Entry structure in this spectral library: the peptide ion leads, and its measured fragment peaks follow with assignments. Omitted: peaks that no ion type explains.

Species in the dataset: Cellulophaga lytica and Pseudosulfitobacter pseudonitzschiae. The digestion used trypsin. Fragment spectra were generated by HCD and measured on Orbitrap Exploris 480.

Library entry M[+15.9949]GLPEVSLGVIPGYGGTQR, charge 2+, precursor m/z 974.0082
[199.108,0.06] "internal PE-CO"
[205.064,0.22] "b2"
[227.102,0.12] "internal PE"
[290.152,0.10] "a3"
[318.149,0.40] "b3"
[326.171,0.17] "internal PEV"
[413.203,0.06] "internal PEVS"
[515.274,0.08] "y10-H2O^2+"
[518.265,0.07] "y5"
[544.241,0.06] "b5"
[615.313,0.06] "a6"
[643.312,0.09] "b6"
[815.442,0.08] "y16^2+"
[835.406,1.00] "y8"
[900.459,0.07] "b9"
[948.488,0.27] "y9"
[965.473,0.07] "precursor-NH3^2+"
[999.518,0.07] "b10"
[1047.556,0.10] "y10"
[1104.584,0.38] "y11"
[1217.668,0.11] "y12"
[1304.696,0.36] "y13"
[1403.783,0.11] "y14"
[1629.872,0.28] "y16"
ID confidence: confident

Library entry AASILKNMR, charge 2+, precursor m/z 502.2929
[104.053,0.09] "imm(M)"
[115.087,0.22] "a2"
[143.081,0.22] "b2"
[173.128,0.17] "internal SI-CO"
[175.119,0.13] "y1"
[201.123,0.07] "internal SI"
[212.103,0.10] "b3-H2O"
[230.113,0.25] "b3"
[315.202,0.06] "a4"
[325.186,0.15] "b4-H2O"
[331.194,0.13] "y5^2+"
[343.199,0.08] "b4"
[387.737,0.12] "y6^2+"
[420.200,0.19] "y3"
[431.253,0.54] "y7^2+"
[457.766,0.04] "y8-H2O^2+"
[466.771,0.26] "y8^2+"
[493.286,0.14] "precursor-H2O^2+"
[548.297,0.62] "y4"
[644.360,0.04] "y5-NH3"
[661.382,1.00] "y5"
[774.470,0.19] "y6"
[861.498,0.46] "y7"
ID confidence: confident

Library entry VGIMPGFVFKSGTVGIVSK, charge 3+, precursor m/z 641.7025
[104.053,0.10] "imm(M)"
[120.081,0.07] "imm(F)"
[129.102,0.22] "a2"
[130.086,0.03] "y1-NH3"
[143.118,0.04] "internal GI-CO"
[147.113,0.06] "y1"
[155.082,0.06] "internal PG"
[157.097,0.09] "b2"
[171.113,0.04] "internal GI"
[216.134,0.03] "y2-H2O"
[217.138,0.11] "internal IM-CO"
[234.145,0.17] "y2"
[242.187,0.02] "a3"
[245.132,0.03] "internal IM"
[270.181,0.38] "b3"
[276.171,0.03] "internal FK"
[302.151,0.17] "internal PGF"
[333.213,0.13] "y3"
[373.225,0.11] "a4"
[401.217,0.14] "b4"
[488.296,0.03] "y10^2+"
[503.321,0.07] "y5"
[548.288,0.07] "internal PGFVF"
[561.831,0.04] "y11^2+"
[602.384,0.03] "y6"
[611.366,0.04] "y12^2+"
[676.383,0.07] "y13-NH3^2+"
[684.896,0.04] "y13^2+"
[685.402,0.05] "y13^2+ iso1"
[713.409,0.10] "y14^2+"
[752.926,0.05] "y15-H2O^2+"
[760.463,0.07] "y8"
[761.937,1.00] "y15^2+"
[818.951,0.03] "y16-NH3^2+"
[827.457,0.32] "y16^2+"
[847.490,0.20] "y9"
[883.997,0.03] "y17^2+"
[912.512,0.16] "y18^2+"
[975.587,0.13] "y10"
[1122.655,0.20] "y11"
[1221.714,0.07] "y12"
[1425.826,0.03] "y14"
[1522.879,0.05] "y15"
ID confidence: probable

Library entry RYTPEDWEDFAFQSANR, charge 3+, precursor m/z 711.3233
[102.055,0.12] "imm(E)"
[120.081,1.00] "imm(F)"
[136.075,0.12] "imm(Y)"
[159.092,0.41] "imm(W)"
[175.119,0.12] "y1"
[235.107,0.10] "internal DF-CO"
[263.103,0.07] "internal DF"
[276.135,0.08] "internal FQ"
[289.163,0.07] "y2"
[334.140,0.05] "internal DFA"
[360.198,0.12] "y3"
[421.219,0.33] "b3"
[431.158,0.07] "internal EDW"
[447.231,0.52] "y4"
[474.715,0.05] "b7^2+"
[557.277,0.05] "y5-H2O"
[558.267,0.12] "y5-NH3"
[575.290,0.46] "y5"
[596.753,0.05] "b9^2+"
[647.317,0.17] "b5"
[705.336,0.08] "y6-NH3"
[722.359,0.89] "y6"
[762.342,0.77] "b6"
[776.373,0.06] "y7-NH3"
[793.396,0.55] "y7"
[940.465,0.20] "y8"
[948.417,0.35] "b7"
[1055.491,0.29] "y9"
[1077.463,0.12] "b8"
[1184.533,0.08] "y10"
[1192.490,0.58] "b9"
[1339.560,0.09] "b10"
[1382.596,0.05] "a11"
[1410.595,0.15] "b11"
ID confidence: confident